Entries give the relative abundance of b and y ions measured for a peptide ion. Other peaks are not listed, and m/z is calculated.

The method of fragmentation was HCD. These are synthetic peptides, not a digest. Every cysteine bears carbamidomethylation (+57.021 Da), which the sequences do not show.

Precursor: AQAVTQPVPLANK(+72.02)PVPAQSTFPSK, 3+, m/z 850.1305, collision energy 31
147.113 14 [y1]
200.103 51 [b2]
271.140 62 [b3]
331.198 42 [y3]
370.208 30 [b4]
471.256 15 [b5]
478.266 15 [y4]
481.751 27 [y9++]
579.314 16 [y5]
599.315 30 [b6]
666.346 13 [y6]
679.869 3 [y12++]
695.888 5 [b13++]
696.367 6 [b7]
736.891 1 [y13++]
794.404 11 [y7]
795.436 23 [b8]
828.951 1 [y15++]
865.441 8 [y8]
877.478 3 [y16++]
927.012 3 [y17++]
962.494 78 [y9]
1061.563 10 [y10]
1076.610 1 [b11]
1158.615 100 [y11]
1190.653 9 [b12]
1358.731 5 [y12]
1390.769 4 [b13]
1472.774 1 [y13]
1543.812 1 [y14]
1753.948 5 [y16]
1950.069 1 [y18]

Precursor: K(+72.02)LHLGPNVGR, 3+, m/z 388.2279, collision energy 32
175.119 90 [y1]
232.140 79 [y2]
271.656 28 [y5++]
300.167 9 [y6++]
311.190 31 [b5++]
331.209 68 [y3]
359.716 8 [b6++]
416.737 14 [b7++]
425.238 11 [y8++]
445.252 38 [y4]
451.266 78 [b3]
466.272 100 [b8++]
481.780 10 [y9++]
542.305 34 [y5]
564.350 32 [b4]
599.326 37 [y6]
621.372 78 [b5]
712.410 7 [y7]
718.425 1 [b6]
832.468 15 [b7]

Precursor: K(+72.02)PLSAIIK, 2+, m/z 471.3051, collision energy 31
147.113 91 [y1]
260.197 32 [y2]
298.176 35 [b2]
371.247 58 [y7++]
373.281 8 [y3]
411.260 34 [b3]
444.318 7 [y4]
498.292 9 [b4]
531.350 40 [y5]
569.329 19 [b5]
644.434 44 [y6]
682.413 31 [b6]
741.487 100 [y7]

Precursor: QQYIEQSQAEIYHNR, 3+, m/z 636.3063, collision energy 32
175.119 100 [y1]
213.614 4 [y3++]
257.124 21 [b2]
289.162 41 [y2]
295.146 4 [y4++]
416.209 4 [y6++]
420.188 4 [b3]
426.221 58 [y3]
451.728 8 [y7++]
533.272 6 [b4]
559.273 17 [y9++]
589.284 92 [y4]
623.302 21 [y10++]
662.314 5 [b5]
687.823 30 [y11++]
702.368 39 [y5]
744.365 17 [y12++]
790.373 5 [b6]
825.897 8 [y13++]
831.411 43 [y6]
902.448 66 [y7]
1030.506 14 [y8]
1117.538 21 [y9]

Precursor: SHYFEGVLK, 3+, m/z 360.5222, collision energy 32
130.602 1 [y2++]
147.113 77 [y1]
225.098 71 [b2]
260.197 44 [y2]
359.265 13 [y3]
388.162 100 [b3]
416.287 98 [y4]
467.227 1 [b8++]
535.230 44 [b4]
545.329 7 [y5]
664.273 7 [b5]
721.294 6 [b6]
820.362 3 [b7]

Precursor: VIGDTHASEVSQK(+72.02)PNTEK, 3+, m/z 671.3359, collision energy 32
147.113 18 [y1]
213.160 29 [b2]
270.181 2 [b3]
276.155 6 [y2]
294.653 2 [y5++]
377.203 8 [y3]
385.208 2 [b4]
394.711 5 [y6++]
455.717 9 [b9++]
486.256 6 [b5]
491.246 6 [y4]
502.256 2 [y8++]
548.767 2 [b11++]
588.299 100 [y5]
623.315 5 [b6]
694.352 5 [b7]
695.346 6 [y12++]
712.854 2 [b13++]
763.876 15 [y13++]
781.384 22 [b8]
788.415 25 [y6]
814.400 12 [y14++]
900.424 29 [y16++]
910.427 22 [b9]
916.473 2 [y7]
956.966 4 [y17++]
1003.505 20 [y8]
1009.495 7 [b10]
1096.527 3 [b11]
1224.585 4 [b12]
1318.649 12 [y11]
1389.686 7 [y12]

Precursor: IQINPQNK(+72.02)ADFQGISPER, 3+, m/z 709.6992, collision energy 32
175.119 61 [y1]
242.150 100 [b2]
304.162 11 [y2]
355.234 30 [b3]
393.709 4 [y7++]
401.214 34 [y3]
469.277 11 [b4]
488.246 57 [y4]
504.777 2 [b8++]
601.330 24 [y5]
658.352 72 [y6]
671.344 37 [b11++]
694.388 8 [b6]
717.355 3 [y12++]
786.410 37 [y7]
808.431 13 [b7]
829.910 11 [y14++]
886.932 1 [y15++]
943.474 9 [y16++]
976.989 4 [b17++]
1007.503 8 [y17++]
1008.547 35 [b8]
1048.506 22 [y9]
1194.611 1 [b10]
1319.659 3 [y11]

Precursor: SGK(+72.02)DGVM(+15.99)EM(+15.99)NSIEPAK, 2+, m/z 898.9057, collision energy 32
145.061 4 [b2]
147.113 21 [y1]
218.150 10 [y2]
315.203 100 [y3]
345.177 64 [b3]
444.245 22 [y4]
460.204 13 [b4]
517.225 5 [b5]
517.745 3 [y9++]
557.329 4 [y5]
616.294 14 [b6]
644.361 6 [y6]
669.307 1 [y12++]
758.404 11 [y7]
892.372 2 [b8]
905.440 4 [y8]
1034.482 17 [y9]
1153.450 1 [b10]
1181.518 14 [y10]
1240.482 2 [b11]
1280.586 2 [y11]
1337.608 15 [y12]
1452.635 13 [y13]
1482.609 2 [b13]